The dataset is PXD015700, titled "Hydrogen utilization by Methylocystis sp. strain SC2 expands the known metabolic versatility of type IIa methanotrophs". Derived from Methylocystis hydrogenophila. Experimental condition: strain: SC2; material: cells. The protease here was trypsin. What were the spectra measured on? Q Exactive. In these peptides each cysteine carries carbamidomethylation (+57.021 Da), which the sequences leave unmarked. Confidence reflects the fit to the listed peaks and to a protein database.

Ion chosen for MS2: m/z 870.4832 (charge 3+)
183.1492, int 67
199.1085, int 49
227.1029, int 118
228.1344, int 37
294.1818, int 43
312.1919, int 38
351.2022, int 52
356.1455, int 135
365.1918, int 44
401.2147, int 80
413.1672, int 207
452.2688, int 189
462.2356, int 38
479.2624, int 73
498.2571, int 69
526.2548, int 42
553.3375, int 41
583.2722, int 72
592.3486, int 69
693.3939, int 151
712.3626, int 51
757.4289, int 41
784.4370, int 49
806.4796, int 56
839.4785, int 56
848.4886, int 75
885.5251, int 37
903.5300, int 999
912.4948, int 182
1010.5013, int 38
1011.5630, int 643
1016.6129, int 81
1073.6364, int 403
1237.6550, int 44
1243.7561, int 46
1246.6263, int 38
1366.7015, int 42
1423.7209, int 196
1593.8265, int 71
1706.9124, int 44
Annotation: y2 +FK at 294.1818 | y3 +G at 351.2022 | y4 +Q at 479.2624 | y5 +L at 592.3486 | y6 +T at 693.3939 | y7 +L at 806.4796 | y8 +P at 903.5300 | y8(2+) at 452.2688 | y9 +L at 1016.6129 | y10 +G at 1073.6364 | b7 at 784.4370 | b8 +Q at 912.4948 | b9 +V at 1011.5630 | b11 +PE at 1237.6550 | b12 +E at 1366.7015 | b13 +G at 1423.7209 | b13(2+) at 712.3626 | b15 +IG at 1593.8265 | b16 +L at 1706.9124 | y4-17 at 462.2356 | y8-18 at 885.5251 | PE-28 internal at 199.1085 | PE internal at 227.1029 | QV internal at 228.1344 | PLT internal at 312.1919 | PEE internal at 356.1455 | HQV internal at 365.1918 | PEEG internal at 413.1672 | PEEGI internal at 526.2548 | PLTLQ internal at 553.3375 | PEEGIG internal at 583.2722
Suggested sequence: TATFIIHQVPEEGIGLPLTLQGFK
How sure: 99%
Other candidates: none found
Modifications: none | Theoretical neutral mass: 2608.4265 Da | Precursor error: +0.5 ppm | Share of listed intensity explained: 89% | Bonds covered: 15 of 23 | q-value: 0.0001 | Neutral mass: 2608.428 Da | Stretches of unproven order: T1-H7, P10-E11, F23-K24